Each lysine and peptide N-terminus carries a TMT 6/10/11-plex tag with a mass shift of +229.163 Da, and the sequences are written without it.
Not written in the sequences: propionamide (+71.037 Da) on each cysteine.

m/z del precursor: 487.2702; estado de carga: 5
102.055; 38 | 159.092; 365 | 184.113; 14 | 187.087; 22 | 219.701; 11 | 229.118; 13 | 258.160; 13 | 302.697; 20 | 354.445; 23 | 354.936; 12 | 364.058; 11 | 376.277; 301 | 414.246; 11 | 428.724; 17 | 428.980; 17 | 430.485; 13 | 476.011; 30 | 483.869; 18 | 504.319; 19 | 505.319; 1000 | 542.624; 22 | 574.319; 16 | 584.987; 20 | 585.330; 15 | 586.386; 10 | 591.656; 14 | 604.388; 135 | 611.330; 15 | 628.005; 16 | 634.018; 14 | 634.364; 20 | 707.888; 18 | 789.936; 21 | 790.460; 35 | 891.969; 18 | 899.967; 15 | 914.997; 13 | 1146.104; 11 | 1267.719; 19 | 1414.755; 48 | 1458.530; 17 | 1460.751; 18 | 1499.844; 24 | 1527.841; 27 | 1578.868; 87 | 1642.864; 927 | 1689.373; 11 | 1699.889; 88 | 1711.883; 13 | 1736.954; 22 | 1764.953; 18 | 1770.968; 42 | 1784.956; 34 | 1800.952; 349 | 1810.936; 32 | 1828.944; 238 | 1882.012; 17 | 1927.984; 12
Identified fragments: 376.277 = y1; 505.319 = y2; 604.388 = y3; 302.697 = y3++; 790.460 = y4; 1267.719 = b6; 634.364 = b6++; 1414.755 = b7; 1527.841 = b8; 1642.864 = b9; 1828.944 = b10; 1578.868 = b9-CH4SO; 1764.953 = b10-CH4SO; 1810.936 = b10-H2O; 1499.844 = a8; 1800.952 = a10; 483.869 = prec-NH3^5; 229.118 = ID internal; 102.055 = imm E; 159.092 = imm W
Rank 1: RKEEEHM(ox)IDWVEK
Posterior probability: 0.99
Formula: C99[13C]12H177N24[15N]3O31S
Theoretical neutral mass: 2431.3138 Da
Precursor error: +0.3 ppm
Bonds covered: 7 of 12
Source protein: ATP synthase peripheral stalk subunit b, mitochondrial (Atp5pb, Q9CQQ7)
Location: 209-221
Precursor neutral mass: 2431.315 Da

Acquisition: Organism(s): Mus musculus. Myelin purified from brain by sucrose gradient; acetone precipitation, DTT reduction, acrylamide alkylation, trypsin digestion, TMTsixplex labelling, OFFGEL fractionation (12 fractions), StageTip desalting; Easy-nLC C18 60 min gradient, Orbitrap Velos HCD top10. Sample details: material: brain myelin; mixed conditions: wild type and FA2H knockout at 6, 13 and 17 months. Peptides were produced with trypsin as the protease. Measurements were performed with LTQ Orbitrap Velos as the instrument. The peak lists were processed by MaxQuant, which moves fragments of known charge to their 1+ m/z.